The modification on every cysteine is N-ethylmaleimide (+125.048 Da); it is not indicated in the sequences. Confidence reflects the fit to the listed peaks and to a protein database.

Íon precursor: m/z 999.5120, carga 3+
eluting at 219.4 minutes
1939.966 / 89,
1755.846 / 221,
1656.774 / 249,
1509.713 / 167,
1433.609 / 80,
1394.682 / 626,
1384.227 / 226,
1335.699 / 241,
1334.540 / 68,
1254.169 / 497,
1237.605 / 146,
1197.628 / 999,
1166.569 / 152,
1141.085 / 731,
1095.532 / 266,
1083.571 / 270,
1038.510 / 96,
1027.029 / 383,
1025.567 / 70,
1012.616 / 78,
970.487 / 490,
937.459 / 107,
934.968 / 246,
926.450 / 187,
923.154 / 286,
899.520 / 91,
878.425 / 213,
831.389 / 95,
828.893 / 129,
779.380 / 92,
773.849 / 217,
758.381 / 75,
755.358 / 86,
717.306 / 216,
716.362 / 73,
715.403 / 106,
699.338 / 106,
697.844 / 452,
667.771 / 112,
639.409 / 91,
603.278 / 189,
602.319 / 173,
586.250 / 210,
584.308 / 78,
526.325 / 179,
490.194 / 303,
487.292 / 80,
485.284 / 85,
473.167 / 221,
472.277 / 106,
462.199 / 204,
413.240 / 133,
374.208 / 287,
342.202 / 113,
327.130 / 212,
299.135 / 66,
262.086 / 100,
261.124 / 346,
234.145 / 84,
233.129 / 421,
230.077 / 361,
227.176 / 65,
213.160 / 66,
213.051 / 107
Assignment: DNPYLLDLLAIVFDPENKFNTFNAGR (0.99)
Modifications: none
Molecular formula: C138H206N34O41
Calculated mass: 2995.5080 Da
Share of listed intensity explained: 81%
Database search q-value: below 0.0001
Neutral mass: 2995.514 Da
Stretches of unproven order: D1-N2, P15-K18, N20-R26
Identified fragments: 213.051 = b2-17; 213.160 = int(IV); 227.176 = int(LL); 230.077 = b2; 233.129 = int(PY-28); 261.124 = int(PY); 299.135 = a3; 327.130 = b3; 342.202 = int(LLD); 374.208 = int(PYL); 413.240 = int(DLLA); 462.199 = a4; 473.167 = b4-17; 487.292 = int(PYLL); 490.194 = b4; 586.250 = b5-17; 602.319 = int(PYLLD); 603.278 = b5; 697.844 = y12^2; 699.338 = b6-17; 715.403 = int(PYLLDL); 716.362 = b6; 755.358 = y13^2; 779.380 = y7; 828.893 = y14^2; 831.389 = b7; 878.425 = y15^2; 923.154 = y24^3; 926.450 = y8; 934.968 = y16^2; 970.487 = y17^2; 1027.029 = y18^2; 1083.571 = y19^2; 1141.085 = y20^2; 1197.628 = y21^2; 1254.169 = y22^2; 1335.699 = y23^2; 1384.227 = y24^2; 1394.682 = y12; 1509.713 = y13; 1656.774 = y14; 1755.846 = y15; 1939.966 = y17

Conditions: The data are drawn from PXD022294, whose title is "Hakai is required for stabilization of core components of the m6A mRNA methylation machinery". The biological material was derived from Drosophila melanogaster. Experimental condition: strain: S2R+; material: cells; genotype: control knockdown (lacZ dsRNA). Protease used: trypsin. These are HCD spectra acquired on Q Exactive Plus.